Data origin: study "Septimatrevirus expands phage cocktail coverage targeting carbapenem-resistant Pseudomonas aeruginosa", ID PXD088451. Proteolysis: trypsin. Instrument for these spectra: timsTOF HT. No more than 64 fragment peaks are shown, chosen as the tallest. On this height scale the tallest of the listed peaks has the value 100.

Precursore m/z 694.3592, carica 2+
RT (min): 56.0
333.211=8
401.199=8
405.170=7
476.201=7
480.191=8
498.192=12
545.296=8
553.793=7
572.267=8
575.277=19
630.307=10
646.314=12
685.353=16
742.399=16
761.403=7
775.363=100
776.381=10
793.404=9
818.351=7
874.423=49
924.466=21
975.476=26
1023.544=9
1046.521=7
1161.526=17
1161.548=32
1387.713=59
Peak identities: 775.363 -> y7+ | 1387.713 -> prec+ | 874.423 -> y8+ | 1161.548 -> y11+ | 975.476 -> y9+ | 575.277 -> y5+ | 742.399 -> b7+ | 685.353 -> prec-H2O++ | 646.314 -> y6+ | 572.267 -> y11-H2O++ | 476.201 -> y4+ | 1046.521 -> y10+
Best match: LLDATVEAVDGER
Match probability: 0.99
Close rivals: none
Mods: none
Calculated mass: 1386.6991 Da
Cleavages seen: 8 of 12
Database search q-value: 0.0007
Peptide ends: one end was not made by the enzyme